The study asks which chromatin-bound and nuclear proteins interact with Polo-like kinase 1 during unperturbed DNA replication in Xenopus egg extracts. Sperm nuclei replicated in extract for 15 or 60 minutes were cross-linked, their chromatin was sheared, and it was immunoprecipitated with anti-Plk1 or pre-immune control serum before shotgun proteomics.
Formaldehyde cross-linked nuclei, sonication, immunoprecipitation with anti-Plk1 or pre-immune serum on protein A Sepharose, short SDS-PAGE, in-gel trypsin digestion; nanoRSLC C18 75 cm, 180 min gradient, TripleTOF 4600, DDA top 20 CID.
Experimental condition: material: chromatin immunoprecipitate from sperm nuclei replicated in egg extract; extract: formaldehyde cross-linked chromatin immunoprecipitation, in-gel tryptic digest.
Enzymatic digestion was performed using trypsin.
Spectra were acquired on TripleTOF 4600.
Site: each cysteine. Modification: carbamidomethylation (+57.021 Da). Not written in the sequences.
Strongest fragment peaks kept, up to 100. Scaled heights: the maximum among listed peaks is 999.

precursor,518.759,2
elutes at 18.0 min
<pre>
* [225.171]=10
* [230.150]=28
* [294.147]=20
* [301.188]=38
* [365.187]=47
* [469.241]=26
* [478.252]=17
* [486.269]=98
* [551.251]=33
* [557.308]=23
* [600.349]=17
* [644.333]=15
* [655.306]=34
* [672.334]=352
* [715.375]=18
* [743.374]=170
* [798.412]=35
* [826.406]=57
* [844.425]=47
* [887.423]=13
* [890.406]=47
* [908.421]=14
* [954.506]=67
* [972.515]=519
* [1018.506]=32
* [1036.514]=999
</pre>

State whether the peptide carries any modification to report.
Affirmative: oxidation on M8.

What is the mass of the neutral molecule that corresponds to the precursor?
With 1.00728 as the proton mass, (m/z − 1.00728) × 2 = 1035.503 Da.

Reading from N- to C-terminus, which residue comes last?
K, lysine.

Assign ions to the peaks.
294.147 [y(2) +M(ox)K]; 365.187 [y(3) +A]; 551.251 [y(5) +AD]; 486.269 [b(4)]; 557.308 [b(5) +A]; 672.334 [b(6) +D]; 743.374 [b(7) +A]; 890.406 [b(8) +M(ox)]; 230.150 [y(2)-CH4SO]; 301.188 [y(3)-CH4SO]; 469.241 [b(4)-NH3]; 655.306 [b(6)-NH3]; 826.406 [b(8)-CH4SO]; 715.375 [a(7)]; 1036.514 [p]

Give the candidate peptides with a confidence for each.
RLTDADAM(ox)K
Match confidence: very high, 99%

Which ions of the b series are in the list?
b4, b5, b6, b7 and b8.

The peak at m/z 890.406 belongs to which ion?
The ion b(8) accounts for m/z 890.406: the first 8 residues (RLTDADAM), charge 1+.

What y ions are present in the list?
y2, y3 and y5.